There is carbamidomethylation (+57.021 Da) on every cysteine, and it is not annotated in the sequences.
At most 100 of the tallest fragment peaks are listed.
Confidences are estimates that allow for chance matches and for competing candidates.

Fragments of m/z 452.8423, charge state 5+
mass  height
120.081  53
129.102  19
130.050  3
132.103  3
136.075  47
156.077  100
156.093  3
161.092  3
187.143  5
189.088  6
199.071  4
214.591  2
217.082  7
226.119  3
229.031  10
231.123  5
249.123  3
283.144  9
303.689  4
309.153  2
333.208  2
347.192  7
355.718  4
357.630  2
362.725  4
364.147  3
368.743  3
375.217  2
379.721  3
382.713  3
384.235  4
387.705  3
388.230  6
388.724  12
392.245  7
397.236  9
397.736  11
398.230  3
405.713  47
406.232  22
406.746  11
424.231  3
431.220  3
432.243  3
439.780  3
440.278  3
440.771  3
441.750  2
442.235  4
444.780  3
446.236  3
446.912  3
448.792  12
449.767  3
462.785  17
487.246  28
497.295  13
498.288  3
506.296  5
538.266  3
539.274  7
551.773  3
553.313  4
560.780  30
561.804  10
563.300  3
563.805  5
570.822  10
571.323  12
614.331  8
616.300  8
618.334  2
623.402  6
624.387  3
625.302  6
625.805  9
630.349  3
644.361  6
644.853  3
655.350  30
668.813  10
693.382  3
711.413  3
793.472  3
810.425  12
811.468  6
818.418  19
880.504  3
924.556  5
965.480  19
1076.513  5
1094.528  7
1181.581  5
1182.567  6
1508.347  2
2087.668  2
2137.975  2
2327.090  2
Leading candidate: KRIPQSTLSEFYPRDSAKH
How sure: high
Other possibilities: -
Monoisotopic mass: 2259.1760 Da; Matched intensity: 61%; Backbone bonds with an ion: 10 of 18; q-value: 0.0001; Protein match: V-type proton ATPase subunit B, brain isoform (ATP6V1B2, P21281); Position in protein: 493-511; Protein's organism: Homo sapiens; Precursor neutral mass: 2259.175 Da; Order not fixed by the main ion series: K1-Q5, P13-D15, S16-K18
Marked peaks: y1 at 156.077 | imm F at 120.081 | y7++ at 405.713 | imm Y at 136.075 | y9++ at 560.780 | PRDSAK internal at 655.350 | y8++ at 487.246 | b8++ at 462.785 | b9-H2O++ at 497.295 | y7 at 810.425 | b10++ 13C at 571.323 | b7-NH3++ at 397.736 | b10++ at 570.822 | y11++ at 668.813 | y10++ 13C at 625.805 | b7-H2O++ at 397.236 | y10-H2O++ at 616.300 | SE internal at 217.082 | b5 at 623.402 | y10++ at 625.302 | ST internal at 189.088 | b7 at 811.468 | b11++ at 644.361 | b9++ at 506.296 | b8 at 924.556 | SE-H2O internal at 199.071 | y4 at 442.235 | b5-NH3++ at 303.689 | b6++ at 355.718 | y9-H2O++ at 551.773 | PQ internal at 226.119 | b7-H2O at 793.472 | y4-H2O at 424.231 | SEF internal at 364.147 | ST-CO internal at 161.092

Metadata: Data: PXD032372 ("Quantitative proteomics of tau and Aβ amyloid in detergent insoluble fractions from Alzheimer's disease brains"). The origin of the sample is Homo sapiens. Sarkosyl-insoluble pellets from frontal cortex of Alzheimer's disease brains were analysed by quantitative proteomics to measure amyloid-beta and tau peptides and their modifications. All runs are from AD brains; there is no control group. Recorded for this sample: material: frontal cortex; clinical group: Alzheimer's disease. The sample was digested using Lys-N. The measurements used Orbitrap Eclipse as the mass spectrometer and HCD for fragmentation.